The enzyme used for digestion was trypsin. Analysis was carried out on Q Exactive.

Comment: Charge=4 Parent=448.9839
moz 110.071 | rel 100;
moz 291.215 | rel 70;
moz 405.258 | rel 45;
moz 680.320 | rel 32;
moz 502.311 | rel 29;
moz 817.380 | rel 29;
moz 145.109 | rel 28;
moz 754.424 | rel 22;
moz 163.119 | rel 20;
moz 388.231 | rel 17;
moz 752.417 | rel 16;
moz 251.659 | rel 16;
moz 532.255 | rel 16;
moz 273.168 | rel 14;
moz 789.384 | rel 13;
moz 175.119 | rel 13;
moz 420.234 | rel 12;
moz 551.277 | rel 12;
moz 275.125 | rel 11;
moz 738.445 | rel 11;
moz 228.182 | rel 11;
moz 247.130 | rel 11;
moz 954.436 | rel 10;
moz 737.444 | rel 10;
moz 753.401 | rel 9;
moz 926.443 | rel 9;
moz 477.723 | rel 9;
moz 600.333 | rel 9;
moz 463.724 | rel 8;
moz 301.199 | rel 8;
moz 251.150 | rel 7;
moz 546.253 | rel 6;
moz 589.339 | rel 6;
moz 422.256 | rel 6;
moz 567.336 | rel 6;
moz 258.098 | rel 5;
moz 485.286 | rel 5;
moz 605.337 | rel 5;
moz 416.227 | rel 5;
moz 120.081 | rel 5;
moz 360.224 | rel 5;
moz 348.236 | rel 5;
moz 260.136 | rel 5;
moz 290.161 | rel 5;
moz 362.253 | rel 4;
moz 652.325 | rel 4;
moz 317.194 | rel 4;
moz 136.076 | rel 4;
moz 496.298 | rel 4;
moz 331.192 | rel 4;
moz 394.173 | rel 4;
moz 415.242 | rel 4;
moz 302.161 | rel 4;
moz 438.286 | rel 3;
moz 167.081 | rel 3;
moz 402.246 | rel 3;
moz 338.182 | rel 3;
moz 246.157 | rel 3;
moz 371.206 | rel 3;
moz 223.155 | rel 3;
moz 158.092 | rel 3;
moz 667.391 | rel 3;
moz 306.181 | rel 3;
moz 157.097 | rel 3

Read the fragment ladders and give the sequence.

The precursor at m/z 448.9839, charge 4+, has a neutral mass of 1791.906 Da.

y series, read from the C-terminus, beginning at water plus a proton (19.018):
y1 291.215: +272.197 = K(+144.10)
y2 405.258: +114.043 = N
y3 502.311: +97.053 = P
y4 589.339: +87.028 = S
Last y ion to MH+: 1203.57 = a gap, left open

b fragments, read from the N-terminus, starting with one proton (1.007):
b1 273.168: +272.161 = Q with the terminal +144.10
b2 420.234: +147.066 = F
b3 551.277: +131.043 = M
b4 680.320: +129.043 = E
b5 817.380: +137.060 = H
b6 954.436: +137.056 = H

b 954.436 plus y 589.339 differs from the neutral mass plus two protons by 250.15 = maybe H + L/I; order not shown

So far the sequence reads (+144.10)-QFMEHH[250.15]SPNK(+144.10), with masses in place of the unread parts.

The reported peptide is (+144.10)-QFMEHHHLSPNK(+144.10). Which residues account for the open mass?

HL weighs 250.143, for the gap of 250.15.
The peptide's calculated mass is 1791.908 Da.

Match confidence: 99%
Explained peaks:
immonium H 110.07
immonium F 120.08
intact tag 145.11
internal-HL-28 223.16
internal-HH-28 247.13
internal-HL 251.15
y3^2 251.66
b1 273.17
internal-HH 275.13
y1 291.22
internal-HLS 338.18
y2-17 388.23
y2 405.26
b2 420.23
b6^2 477.72
y3-17 485.29
y3 502.31
b7^2 546.25
b3 551.28
y4 589.34
a4 652.33
b4 680.32
a5 789.38
b5 817.38
a6 926.44
b6 954.44